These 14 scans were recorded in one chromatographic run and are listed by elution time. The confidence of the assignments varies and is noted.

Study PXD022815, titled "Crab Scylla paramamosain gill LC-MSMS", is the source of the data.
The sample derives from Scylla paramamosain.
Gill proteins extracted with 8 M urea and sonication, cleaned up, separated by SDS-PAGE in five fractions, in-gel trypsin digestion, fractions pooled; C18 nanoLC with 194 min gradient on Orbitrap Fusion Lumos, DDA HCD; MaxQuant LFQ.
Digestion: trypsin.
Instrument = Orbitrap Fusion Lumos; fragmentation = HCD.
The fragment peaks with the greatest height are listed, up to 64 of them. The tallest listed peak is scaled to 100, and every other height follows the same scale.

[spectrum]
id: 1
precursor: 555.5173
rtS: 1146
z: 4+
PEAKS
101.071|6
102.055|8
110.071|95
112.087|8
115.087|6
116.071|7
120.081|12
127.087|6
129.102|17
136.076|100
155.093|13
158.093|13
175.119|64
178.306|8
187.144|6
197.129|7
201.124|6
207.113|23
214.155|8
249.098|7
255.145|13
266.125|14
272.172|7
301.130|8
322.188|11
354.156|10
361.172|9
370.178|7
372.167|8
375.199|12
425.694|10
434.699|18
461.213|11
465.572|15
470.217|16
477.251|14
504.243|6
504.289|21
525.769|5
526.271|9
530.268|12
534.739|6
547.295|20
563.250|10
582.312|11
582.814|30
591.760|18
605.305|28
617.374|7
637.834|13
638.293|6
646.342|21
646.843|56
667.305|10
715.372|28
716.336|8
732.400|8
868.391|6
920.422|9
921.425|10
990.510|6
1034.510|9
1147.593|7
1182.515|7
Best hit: unknown
Neutral mass: 2218.040 Da

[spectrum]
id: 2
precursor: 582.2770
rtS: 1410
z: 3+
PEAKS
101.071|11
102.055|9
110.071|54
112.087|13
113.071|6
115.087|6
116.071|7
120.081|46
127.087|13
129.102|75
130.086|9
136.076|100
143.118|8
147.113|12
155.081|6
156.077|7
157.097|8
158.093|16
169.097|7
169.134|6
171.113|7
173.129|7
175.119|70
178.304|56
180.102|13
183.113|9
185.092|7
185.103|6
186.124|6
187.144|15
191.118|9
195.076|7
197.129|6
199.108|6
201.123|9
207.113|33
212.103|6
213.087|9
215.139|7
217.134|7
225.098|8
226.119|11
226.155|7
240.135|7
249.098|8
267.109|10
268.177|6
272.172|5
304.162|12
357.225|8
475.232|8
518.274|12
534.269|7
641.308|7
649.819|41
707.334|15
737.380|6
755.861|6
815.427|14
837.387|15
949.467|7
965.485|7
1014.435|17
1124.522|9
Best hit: AYPDKRP[+15.9949]M[+15.9949]GYPFDR
P(correct): 0.65
Other contenders: something unlisted, 0.35
Neutral mass: 1743.809 Da
Explained peaks:
immonium R-17 112.087
immonium F 120.081
immonium Y 136.076
y1-17 158.093
y1 175.119
internal PD-28 185.092
a2 207.113
internal PD 213.087
y4 534.269
y10-17^2 641.308
y10^2 649.819
y11^2 707.334
y12^2 755.861
y13^2 837.387
y8 1014.435

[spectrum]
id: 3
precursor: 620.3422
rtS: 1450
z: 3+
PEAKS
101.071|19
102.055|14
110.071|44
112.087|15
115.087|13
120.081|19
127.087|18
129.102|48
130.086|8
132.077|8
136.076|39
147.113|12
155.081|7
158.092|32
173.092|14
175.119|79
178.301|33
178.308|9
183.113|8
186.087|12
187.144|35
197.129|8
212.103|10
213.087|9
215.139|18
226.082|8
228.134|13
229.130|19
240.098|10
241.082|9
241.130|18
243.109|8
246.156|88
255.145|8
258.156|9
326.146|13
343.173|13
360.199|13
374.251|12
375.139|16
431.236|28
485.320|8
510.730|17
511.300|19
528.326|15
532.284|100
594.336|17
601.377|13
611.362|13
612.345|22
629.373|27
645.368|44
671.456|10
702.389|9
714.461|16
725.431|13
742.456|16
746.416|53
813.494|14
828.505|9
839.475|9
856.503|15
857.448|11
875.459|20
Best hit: TRVK[+43.0058]TLNQETITANAR
P(correct): 0.90
Other contenders: none
Calculated monoisotopic mass: 1858.0021 Da | Error: +1.4 ppm | Backbone bonds with an ion: 13 of 15 | Neutral mass: 1858.005 Da
Explained peaks:
immonium Q 101.071
immonium E 102.055
immonium R-17 112.087
internal TA-18 155.081
y1-17 158.092
internal TA 173.092
y1 175.119
internal AN 186.087
internal TL-28 187.144
internal TL-18 197.129
internal TL 215.139
internal LN 228.134
y2-17 229.130
b2-17 241.130
internal NQ 243.109
y2 246.156
b2 258.156
y3-17 343.173
y3 360.199
y4 431.236
b4-17 511.300
b4 528.326
y5 532.284
a5 601.377
b5-18 611.362
b5-17 612.345
b5 629.373
y6 645.368
a6 714.461
b6-17 725.431
b6 742.456
y7 746.416
a7 828.505
b7-17 839.475
b7 856.503
y8-18 857.448
y8 875.459

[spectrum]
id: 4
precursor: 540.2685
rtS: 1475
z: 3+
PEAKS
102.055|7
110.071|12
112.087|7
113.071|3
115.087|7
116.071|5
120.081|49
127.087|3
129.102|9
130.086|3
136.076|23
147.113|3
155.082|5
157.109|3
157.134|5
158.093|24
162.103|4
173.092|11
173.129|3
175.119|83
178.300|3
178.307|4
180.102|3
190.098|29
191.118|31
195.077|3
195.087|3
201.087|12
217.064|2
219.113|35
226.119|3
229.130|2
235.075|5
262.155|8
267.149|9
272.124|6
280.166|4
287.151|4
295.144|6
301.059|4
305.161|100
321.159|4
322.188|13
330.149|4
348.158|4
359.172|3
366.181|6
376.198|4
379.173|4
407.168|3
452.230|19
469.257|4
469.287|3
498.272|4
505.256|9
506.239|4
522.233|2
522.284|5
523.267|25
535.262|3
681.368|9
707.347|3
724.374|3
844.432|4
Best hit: none found
Neutral mass: 1617.784 Da

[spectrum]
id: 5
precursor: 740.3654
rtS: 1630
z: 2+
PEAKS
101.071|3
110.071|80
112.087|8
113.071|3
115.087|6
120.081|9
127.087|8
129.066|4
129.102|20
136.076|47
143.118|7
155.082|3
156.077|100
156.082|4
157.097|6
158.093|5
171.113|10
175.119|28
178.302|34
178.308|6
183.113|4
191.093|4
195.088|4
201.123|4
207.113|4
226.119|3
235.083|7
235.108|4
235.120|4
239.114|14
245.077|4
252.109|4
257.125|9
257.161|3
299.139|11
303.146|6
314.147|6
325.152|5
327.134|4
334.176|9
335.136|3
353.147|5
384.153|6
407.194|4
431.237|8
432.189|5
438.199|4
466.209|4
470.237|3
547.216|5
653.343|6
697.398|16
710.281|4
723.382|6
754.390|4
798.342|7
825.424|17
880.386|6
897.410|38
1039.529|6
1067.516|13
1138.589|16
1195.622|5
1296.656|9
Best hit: VAYYREDIGVGTH
P(correct): 0.99
Other contenders: none
Calculated monoisotopic mass: 1478.7154 Da | Error: +0.6 ppm | Backbone bonds with an ion: 9 of 12 | Neutral mass: 1478.716 Da
Explained peaks:
immonium H 110.071
immonium R-17 112.087
internal GV-28 129.102
immonium Y 136.076
a2 143.118
y1 156.077
internal GV 157.097
b2 171.113
internal AY-28 207.113
internal AY 235.108
y2-18 239.114
internal ED 245.077
y2 257.125
internal YY-28 299.139
y3 314.147
internal YY 327.134
b3 334.176
y5 470.237
b5 653.343
b7-17 880.386
b7 897.410
a9 1039.529
b9 1067.516

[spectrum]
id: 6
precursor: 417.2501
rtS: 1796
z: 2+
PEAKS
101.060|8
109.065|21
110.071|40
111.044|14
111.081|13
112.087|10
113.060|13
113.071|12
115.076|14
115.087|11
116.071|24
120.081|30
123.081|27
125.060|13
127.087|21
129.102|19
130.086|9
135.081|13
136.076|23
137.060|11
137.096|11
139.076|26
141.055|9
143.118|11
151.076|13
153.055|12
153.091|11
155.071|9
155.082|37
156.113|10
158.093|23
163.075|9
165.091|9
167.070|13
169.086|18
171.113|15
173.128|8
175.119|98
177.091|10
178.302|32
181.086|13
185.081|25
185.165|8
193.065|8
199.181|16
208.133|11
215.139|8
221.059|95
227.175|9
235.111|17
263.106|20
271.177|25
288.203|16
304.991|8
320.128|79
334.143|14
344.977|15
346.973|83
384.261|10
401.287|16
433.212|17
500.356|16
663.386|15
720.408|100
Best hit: IGM[+31.9898]VLIR
P(correct): 0.90
Other contenders: none
Calculated monoisotopic mass: 832.4841 Da | Error: +1.9 ppm | Backbone bonds with an ion: 6 of 6 | Neutral mass: 832.486 Da
Explained peaks:
immonium R-17 112.087
a2 143.118
y1-17 158.093
b2 171.113
y1 175.119
y2-17 271.177
y2 288.203
internal GM[+31.9898]V 320.128
b3 334.143
y3-17 384.261
y3 401.287
b4 433.212
y4 500.356
y5 663.386
y6 720.408

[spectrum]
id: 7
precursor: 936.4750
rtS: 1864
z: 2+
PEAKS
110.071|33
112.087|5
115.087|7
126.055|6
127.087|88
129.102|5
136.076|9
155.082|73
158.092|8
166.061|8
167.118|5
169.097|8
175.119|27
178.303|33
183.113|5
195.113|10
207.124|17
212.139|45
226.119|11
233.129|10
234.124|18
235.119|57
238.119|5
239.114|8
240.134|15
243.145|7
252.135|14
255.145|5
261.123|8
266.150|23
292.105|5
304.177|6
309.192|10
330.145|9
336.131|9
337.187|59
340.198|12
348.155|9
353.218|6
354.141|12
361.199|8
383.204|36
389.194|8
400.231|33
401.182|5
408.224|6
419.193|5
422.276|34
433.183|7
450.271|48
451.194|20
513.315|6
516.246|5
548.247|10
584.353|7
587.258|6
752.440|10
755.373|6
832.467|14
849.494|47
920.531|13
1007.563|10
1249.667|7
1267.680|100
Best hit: GPPHTDPYSAPPAALPGAR
P(correct): 0.75
Other contenders: something unlisted, 0.25
Neutral mass: 1870.935 Da
Explained peaks:
immonium H 110.071
immonium R-17 112.087
a2 127.087
immonium Y 136.076
b2 155.082
y1-17 158.092
internal PP-28 167.118
internal AP 169.097
y1 175.119
internal PP 195.113
internal PH-28 207.124
internal PGA 226.119
internal PY-28 233.129
b3-18 234.124
internal PH 235.119
internal HT 239.114
internal PAA 240.134
b3 252.135
internal PY 261.123
internal APP 266.150
internal PYS-18 330.145
internal HTD-18 336.131
internal APPA 337.187
internal PYS 348.155
internal PAAL 353.218
internal HTD 354.141
a4 361.199
y4-17 383.204
b4 389.194
y4 400.231
internal PYSA 419.193
internal PPAAL 450.271
internal PHTD 451.194
y5 513.315
internal PYSAP 516.246
internal PPHTD 548.247
y6 584.353
b6-18 587.258
y8 752.440
y9-17 832.467
y9 849.494
y10 920.531
y11 1007.563
y13-18 1249.667
y13 1267.680

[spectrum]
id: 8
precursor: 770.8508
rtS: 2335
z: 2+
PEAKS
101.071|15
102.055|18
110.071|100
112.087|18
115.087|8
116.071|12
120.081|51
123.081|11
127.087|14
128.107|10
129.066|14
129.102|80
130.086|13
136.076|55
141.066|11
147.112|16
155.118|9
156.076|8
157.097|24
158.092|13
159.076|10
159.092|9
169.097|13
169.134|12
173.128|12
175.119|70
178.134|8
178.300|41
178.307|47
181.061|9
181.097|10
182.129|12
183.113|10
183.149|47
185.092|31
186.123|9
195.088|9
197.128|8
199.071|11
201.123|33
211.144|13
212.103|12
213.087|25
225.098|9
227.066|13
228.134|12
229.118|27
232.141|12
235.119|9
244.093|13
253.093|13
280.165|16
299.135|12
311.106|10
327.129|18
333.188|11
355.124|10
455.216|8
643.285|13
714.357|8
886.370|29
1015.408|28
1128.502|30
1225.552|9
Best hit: VESPLEDQFM[+31.9898]TGR
P(correct): 0.90
Other contenders: none
Calculated monoisotopic mass: 1539.6875 Da | Error: -0.3 ppm | Backbone bonds with an ion: 9 of 12 | Neutral mass: 1539.687 Da
Explained peaks:
immonium Q 101.071
immonium E 102.055
immonium R-17 112.087
immonium F 120.081
y1-17 158.092
y1 175.119
a2 201.123
b2 229.118
y2 232.141
y3 333.188
internal PLED 455.216
y5 643.285
y7 886.370
y8 1015.408
y9 1128.502
y10 1225.552

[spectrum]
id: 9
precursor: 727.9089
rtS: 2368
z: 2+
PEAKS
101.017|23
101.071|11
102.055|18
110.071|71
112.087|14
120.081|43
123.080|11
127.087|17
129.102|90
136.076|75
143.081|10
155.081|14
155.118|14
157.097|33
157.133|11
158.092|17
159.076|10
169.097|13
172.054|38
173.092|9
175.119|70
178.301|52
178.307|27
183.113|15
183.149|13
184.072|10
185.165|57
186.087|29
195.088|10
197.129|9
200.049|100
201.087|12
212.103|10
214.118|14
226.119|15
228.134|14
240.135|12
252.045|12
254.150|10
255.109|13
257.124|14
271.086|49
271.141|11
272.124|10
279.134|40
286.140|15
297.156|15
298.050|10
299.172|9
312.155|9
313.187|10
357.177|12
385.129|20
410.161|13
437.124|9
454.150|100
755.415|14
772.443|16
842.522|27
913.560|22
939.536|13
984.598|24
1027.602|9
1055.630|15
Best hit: GVEAAAAIGAINAK[+43.0058]R
P(correct): 0.30
Other contenders: something unlisted, 0.70
Neutral mass: 1453.803 Da
Explained peaks:
immonium E 102.055
immonium R-17 112.087
a2 129.102
b2 157.097
y1-17 158.092
y1 175.119
b3 286.140
b4 357.177
y7-17 755.415
y7 772.443
y9-17 939.536
y10 1027.602

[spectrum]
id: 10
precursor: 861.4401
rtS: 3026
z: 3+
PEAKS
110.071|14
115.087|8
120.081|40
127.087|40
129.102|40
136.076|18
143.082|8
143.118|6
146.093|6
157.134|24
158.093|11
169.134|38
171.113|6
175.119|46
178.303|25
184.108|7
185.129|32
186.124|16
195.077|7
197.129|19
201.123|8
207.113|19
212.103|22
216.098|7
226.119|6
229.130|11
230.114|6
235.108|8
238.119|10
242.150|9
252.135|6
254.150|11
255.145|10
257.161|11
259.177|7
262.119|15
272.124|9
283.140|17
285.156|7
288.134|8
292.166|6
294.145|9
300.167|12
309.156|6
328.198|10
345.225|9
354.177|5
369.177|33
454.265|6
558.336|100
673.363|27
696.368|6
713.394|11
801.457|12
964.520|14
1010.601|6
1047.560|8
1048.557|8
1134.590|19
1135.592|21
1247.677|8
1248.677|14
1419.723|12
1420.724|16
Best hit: LAGK[+43.0058]AASFNPVGDISM[+15.9949]YKDGGVAVR
P(correct): 0.40
Other contenders: something unlisted, 0.60
Neutral mass: 2581.298 Da
Explained peaks:
immonium F 120.081
immonium Y 136.076
a2 157.134
y1-17 158.093
y1 175.119
b2 185.129
internal AAS-18 212.103
internal AAS 230.114
b3 242.150
internal PVG 254.150
y2-17 257.161
internal VGD 272.124
internal GGVA 285.156
internal AGK[+43.0058] 300.167
y3-17 328.198
y3 345.225
internal PVGD 369.177
y6 558.336
y7 673.363
y8 801.457
y9 964.520
y10-64 1047.560
y10-64 iso1 1048.557
y11-64 1134.590
y11-64 iso1 1135.592
y12-64 1247.677
y14-64 1419.723
y14-64 iso1 1420.724

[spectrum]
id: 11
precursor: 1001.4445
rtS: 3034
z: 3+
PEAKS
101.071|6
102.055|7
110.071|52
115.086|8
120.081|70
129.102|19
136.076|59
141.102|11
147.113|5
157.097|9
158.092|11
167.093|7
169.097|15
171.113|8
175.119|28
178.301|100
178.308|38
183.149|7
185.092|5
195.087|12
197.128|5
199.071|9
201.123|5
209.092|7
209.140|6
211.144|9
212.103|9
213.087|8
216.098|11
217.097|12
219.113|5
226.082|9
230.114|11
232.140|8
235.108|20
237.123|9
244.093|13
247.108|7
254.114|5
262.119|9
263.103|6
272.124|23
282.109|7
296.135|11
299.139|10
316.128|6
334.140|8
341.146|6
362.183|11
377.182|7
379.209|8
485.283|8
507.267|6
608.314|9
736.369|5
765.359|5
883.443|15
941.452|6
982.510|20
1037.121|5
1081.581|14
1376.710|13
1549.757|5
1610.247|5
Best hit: VGDFNESTYYM[+15.9949]EGDTGHVVFQTQFGR at M+2
P(correct): 0.90
Other contenders: none
Calculated monoisotopic mass: 2999.3032 Da | Backbone bonds with an ion: 12 of 25 | Neutral mass: 3001.312 Da (M+2 peak)
Explained peaks:
immonium Q 101.071
immonium E 102.055
immonium H 110.071
immonium F 120.081
a2 129.102
immonium Y 136.076
b2 157.097
y1-17 158.092
internal GH-28 167.093
y1 175.119
internal GH 195.087
internal QT-18 212.103
internal NE-28 216.098
internal NE-18 226.082
internal QT 230.114
y2 232.140
internal DF-28 235.108
internal NE 244.093
b3-18 254.114
internal FN 262.119
internal DF 263.103
b3 272.124
internal TGH 296.135
y3-17 362.183
internal FQT 377.182
y3 379.209
y4 507.267
y5 608.314
y6 736.369
y7 883.443
y8 982.510
y9 1081.581
y12 1376.710

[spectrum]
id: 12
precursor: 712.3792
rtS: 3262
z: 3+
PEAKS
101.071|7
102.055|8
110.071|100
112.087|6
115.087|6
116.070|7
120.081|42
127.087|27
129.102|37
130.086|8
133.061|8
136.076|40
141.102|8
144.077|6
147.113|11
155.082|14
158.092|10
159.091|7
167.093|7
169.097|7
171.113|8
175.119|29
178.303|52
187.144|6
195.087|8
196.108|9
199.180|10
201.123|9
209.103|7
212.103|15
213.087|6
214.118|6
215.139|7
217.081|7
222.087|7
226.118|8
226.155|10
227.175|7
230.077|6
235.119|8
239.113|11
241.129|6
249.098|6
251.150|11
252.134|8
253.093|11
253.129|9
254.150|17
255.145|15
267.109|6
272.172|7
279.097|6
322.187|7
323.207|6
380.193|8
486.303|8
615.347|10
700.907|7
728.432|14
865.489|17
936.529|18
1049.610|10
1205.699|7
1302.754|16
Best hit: NNKYDTPPGVLAHLETLPR
P(correct): 0.99
Other contenders: none
Calculated monoisotopic mass: 2134.1171 Da | Error: -0.6 ppm | Backbone bonds with an ion: 10 of 18 | Neutral mass: 2134.116 Da
Explained peaks:
immonium E 102.055
immonium H 110.071
immonium R-17 112.087
immonium Y 136.076
y1-17 158.092
y1 175.119
internal PPG 252.134
internal PGV 254.150
y2-17 255.145
y2 272.172
internal LAH 322.187
internal HLE 380.193
y4 486.303
y5 615.347
y6 728.432
y7 865.489
y8 936.529
y9 1049.610
y11 1205.699
y12 1302.754

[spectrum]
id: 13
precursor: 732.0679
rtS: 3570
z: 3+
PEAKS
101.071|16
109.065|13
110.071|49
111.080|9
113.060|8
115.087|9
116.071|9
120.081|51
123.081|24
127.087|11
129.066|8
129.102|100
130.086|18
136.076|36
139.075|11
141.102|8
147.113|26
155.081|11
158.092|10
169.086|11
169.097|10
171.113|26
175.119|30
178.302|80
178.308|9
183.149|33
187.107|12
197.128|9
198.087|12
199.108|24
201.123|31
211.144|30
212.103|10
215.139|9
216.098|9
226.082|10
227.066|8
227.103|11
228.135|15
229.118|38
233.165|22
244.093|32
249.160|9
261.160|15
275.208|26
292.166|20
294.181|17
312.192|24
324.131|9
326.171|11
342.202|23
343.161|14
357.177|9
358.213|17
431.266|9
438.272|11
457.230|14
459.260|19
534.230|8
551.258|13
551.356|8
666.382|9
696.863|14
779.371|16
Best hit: TPIFLGSAGDVQDIIDLYKK at M+1
P(correct): 0.90
Other contenders: none
Calculated monoisotopic mass: 2192.1729 Da | Backbone bonds with an ion: 8 of 19 | Neutral mass: 2193.182 Da (M+1 peak)
Explained peaks:
immonium Q 101.071
immonium F 120.081
y1-18 129.102
y1-17 130.086
immonium Y 136.076
y1 147.113
a2 171.113
internal GSA-18 198.087
b2 199.108
internal GSA 216.098
internal AGD 244.093
y2 275.208
b3-18 294.181
b3 312.192
internal DII 342.202
internal DVQ 343.161
internal QDI 357.177
internal PIF 358.213
a4 431.266
y3 438.272
internal DIID 457.230
b4 459.260
y4 551.356
y5 666.382

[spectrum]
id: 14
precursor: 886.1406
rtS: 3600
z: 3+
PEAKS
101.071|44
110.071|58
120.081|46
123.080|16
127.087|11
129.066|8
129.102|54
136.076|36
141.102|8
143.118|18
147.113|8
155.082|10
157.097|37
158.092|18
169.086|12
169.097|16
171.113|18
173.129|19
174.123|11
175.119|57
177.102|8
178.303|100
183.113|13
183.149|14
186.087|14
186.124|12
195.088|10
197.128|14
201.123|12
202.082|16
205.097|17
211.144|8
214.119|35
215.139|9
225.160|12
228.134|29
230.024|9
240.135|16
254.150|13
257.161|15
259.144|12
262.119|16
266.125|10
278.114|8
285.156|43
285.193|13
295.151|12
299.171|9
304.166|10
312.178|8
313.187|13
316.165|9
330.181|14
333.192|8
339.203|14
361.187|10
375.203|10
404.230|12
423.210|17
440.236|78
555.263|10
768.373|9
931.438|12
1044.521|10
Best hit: VGQIGFGVAVVGGVVNSALYNVDAGHR at M+1
P(correct): 0.90
Other contenders: none
Calculated monoisotopic mass: 2654.3929 Da | Backbone bonds with an ion: 9 of 26 | Neutral mass: 2655.400 Da (M+1 peak)
Explained peaks:
immonium Q 101.071
immonium H 110.071
immonium F 120.081
internal AG 129.066
a2 129.102
immonium Y 136.076
internal IG-28 143.118
b2 157.097
y1-17 158.092
internal IG 171.113
y1 175.119
internal GF-28 177.102
internal GQ 186.087
internal VN-28 186.124
internal GH 195.088
internal NS 202.082
internal GF 205.097
internal VN 214.119
internal GVA 228.134
a3 257.161
internal GFG 262.119
internal AGH 266.125
internal YN 278.114
b3 285.156
y2-17 295.151
internal GQI 299.171
internal FGV 304.166
y2 312.178
internal VVN 313.187
internal GFGV 361.187
internal IGFG 375.203
y4-17 423.210
y4 440.236
y5 555.263
y7 768.373
y8 931.438
y9 1044.521